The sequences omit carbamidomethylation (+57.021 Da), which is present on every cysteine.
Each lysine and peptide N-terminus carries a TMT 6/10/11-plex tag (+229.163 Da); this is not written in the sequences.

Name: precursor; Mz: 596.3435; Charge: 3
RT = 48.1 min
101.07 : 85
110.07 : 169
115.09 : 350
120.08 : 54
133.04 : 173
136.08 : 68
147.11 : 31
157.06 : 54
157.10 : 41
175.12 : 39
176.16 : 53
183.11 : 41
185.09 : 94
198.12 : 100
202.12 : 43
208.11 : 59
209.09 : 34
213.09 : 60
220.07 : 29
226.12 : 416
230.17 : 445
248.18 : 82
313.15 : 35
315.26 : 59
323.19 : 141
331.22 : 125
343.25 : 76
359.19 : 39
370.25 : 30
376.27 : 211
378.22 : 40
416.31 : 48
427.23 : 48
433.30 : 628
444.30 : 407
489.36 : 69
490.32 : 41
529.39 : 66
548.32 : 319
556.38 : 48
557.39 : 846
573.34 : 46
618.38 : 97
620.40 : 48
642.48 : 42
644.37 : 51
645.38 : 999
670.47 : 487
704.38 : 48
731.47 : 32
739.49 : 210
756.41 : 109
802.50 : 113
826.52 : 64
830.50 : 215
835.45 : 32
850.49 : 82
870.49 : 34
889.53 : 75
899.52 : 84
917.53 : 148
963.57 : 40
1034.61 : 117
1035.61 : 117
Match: TLLLCSPQPDGK
Estimated probability: 0.99
Mods: only the fixed ones; Molecular formula: C73[13C]8H137N17[15N]2O23S; Monoisotopic mass: 1786.0065 Da; Explained intensity: 73%; Bond coverage: 10 of 11; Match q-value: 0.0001; Stretches of unproven order: P7-Q8
What each peak is:
m/z 101.07: Q immonium
m/z 133.04: C(cam) immonium
m/z 157.10: internal SP-CO
m/z 185.09: internal SP
m/z 198.12: internal PQ-CO
m/z 213.09: internal PD
m/z 226.12: internal PQ
m/z 230.17: tag ion
m/z 313.15: internal SPQ
m/z 323.19: y4²⁺
m/z 331.22: b1
m/z 376.27: y1
m/z 378.22: y5-H2O²⁺
m/z 416.31: a2
m/z 427.23: y6-NH3²⁺
m/z 433.30: y2
m/z 444.30: b2
m/z 529.39: a3
m/z 548.32: y3
m/z 557.39: b3
m/z 642.48: a4
m/z 645.38: y4
m/z 670.47: b4
m/z 756.41: y5-NH3
m/z 802.50: a5
m/z 830.50: b5
m/z 870.49: y6
m/z 889.53: a6
m/z 899.52: b6-H2O
m/z 917.53: b6

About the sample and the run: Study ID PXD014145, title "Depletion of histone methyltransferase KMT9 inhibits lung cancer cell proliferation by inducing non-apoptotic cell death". organism=Homo sapiens. Cells lysed in RapiGest/HEPES, reduced (DTT), alkylated (iodoacetamide), two-step trypsin digestion, iST desalting, TMT-10plex labelling, high-pH reversed-phase fractionation; nanoLC C18 on Q Exactive Plus, DDA top-10. Experimental condition: strain: A549; material: cells; time: 3 days after transfection; medium: DMEM with 10% fetal calf serum; mixed conditions: siControl and siKMT9alpha knock-down, 4 replicates each. The proteins were cleaved with trypsin. Spectra were acquired by HCD fragmentation.